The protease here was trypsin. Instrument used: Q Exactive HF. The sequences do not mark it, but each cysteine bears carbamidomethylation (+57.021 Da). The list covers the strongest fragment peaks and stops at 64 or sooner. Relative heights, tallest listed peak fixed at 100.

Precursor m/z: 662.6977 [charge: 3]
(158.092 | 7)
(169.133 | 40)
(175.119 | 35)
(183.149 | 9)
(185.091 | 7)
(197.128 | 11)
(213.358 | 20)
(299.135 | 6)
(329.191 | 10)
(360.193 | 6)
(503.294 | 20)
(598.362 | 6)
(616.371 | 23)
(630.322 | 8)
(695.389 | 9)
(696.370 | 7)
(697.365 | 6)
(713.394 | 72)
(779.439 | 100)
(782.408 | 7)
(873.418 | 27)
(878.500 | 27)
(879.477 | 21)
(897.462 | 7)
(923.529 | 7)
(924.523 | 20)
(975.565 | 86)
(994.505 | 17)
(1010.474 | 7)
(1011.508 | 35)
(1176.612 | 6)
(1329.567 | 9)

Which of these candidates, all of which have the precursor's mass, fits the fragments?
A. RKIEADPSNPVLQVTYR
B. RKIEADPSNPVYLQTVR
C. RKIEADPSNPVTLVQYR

Option B. Matching b and y ions: 8 for A, 10 for B and 8 for C.

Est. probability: 0.99
Ions assigned: 158.092 = y1-NH3 | 169.133 = internal PV-CO | 175.119 = y1 | 185.091 = internal PS | 197.128 = internal PV | 299.135 = internal PSN | 360.193 = internal PVY | 503.294 = y4 | 598.362 = b5 | 616.371 = y5 | 695.389 = b6-H2O | 696.370 = b6-NH3 | 713.394 = b6 | 779.439 = y6 | 878.500 = y7 | 879.477 = b8-H2O | 897.462 = b8 | 975.565 = y8 | 994.505 = b9-NH3 | 1011.508 = b9 | 1176.612 = y10